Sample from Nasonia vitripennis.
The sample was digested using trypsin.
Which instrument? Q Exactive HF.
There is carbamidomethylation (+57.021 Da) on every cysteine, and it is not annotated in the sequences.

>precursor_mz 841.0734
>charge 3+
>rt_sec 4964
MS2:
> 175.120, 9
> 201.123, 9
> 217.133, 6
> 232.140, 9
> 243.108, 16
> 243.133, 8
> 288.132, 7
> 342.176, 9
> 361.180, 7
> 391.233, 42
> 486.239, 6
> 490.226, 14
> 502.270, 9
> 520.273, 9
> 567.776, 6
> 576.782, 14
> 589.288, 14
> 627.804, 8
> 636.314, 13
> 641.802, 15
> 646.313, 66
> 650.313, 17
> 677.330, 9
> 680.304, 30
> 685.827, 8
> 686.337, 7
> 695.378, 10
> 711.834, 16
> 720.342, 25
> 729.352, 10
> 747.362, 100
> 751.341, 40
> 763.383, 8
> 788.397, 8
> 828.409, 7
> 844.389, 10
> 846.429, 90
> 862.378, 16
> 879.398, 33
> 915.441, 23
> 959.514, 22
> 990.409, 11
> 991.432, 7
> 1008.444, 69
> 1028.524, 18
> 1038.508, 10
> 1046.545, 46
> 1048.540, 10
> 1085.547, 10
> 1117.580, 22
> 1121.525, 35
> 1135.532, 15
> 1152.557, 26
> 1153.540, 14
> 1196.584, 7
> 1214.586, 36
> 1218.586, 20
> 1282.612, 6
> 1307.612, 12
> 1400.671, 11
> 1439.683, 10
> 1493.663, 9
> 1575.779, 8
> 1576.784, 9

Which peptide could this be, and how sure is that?
LKEDEGTAALGEWLEQACEPFK 90%

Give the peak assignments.
* 391.233 = y3
* 520.273 = y4
* 680.304 = y5
* 751.341 = y6
* 879.398 = y7
* 1008.444 = y8
* 1121.525 = y9
* 1307.612 = y10
* 1493.663 = y12
* 915.441 = b9
* 1028.524 = b10
* 1085.547 = b11
* 1214.586 = b12
* 1400.671 = b13
* 502.270 = y4-18
* 862.378 = y7-17
* 1196.584 = b12-18

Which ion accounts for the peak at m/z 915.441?
The annotation at m/z 915.441 is b9, which stands for the first 9 residues (LKEDEGTAA), charge 1+.

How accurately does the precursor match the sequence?
The m/z should be 841.0687 in theory, so the error is +5.6 ppm.

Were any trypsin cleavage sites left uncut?
Count: 1. Location: after K2.